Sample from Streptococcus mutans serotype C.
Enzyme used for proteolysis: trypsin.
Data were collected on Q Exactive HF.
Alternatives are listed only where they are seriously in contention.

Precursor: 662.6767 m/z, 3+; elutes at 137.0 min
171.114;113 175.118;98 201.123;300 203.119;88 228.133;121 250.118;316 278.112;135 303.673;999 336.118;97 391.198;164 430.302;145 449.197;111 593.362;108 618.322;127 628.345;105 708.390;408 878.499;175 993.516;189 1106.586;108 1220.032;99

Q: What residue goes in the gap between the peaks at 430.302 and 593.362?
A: The interval measures 163.060 and matches tyrosine (Y), residue mass 163.063.

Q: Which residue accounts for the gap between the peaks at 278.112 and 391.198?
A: The step is 113.086; leucine or isoleucine (L/I) has residue mass 113.084 and matches it.

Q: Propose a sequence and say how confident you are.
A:
1) NYLNLFDIDGLDYGLIK | near certain, 99%

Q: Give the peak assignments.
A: 430.30 (y(4)), 593.36 (y(5)), 708.39 (y(6)), 878.50 (y(8)), 278.11 (b(2)), 391.20 (b(3)), 618.32 (b(5)), 993.52 (b(8)), 250.12 (a(2)), 171.11 (int. GL), 228.13 (int. LN), 336.12 (int. DYG)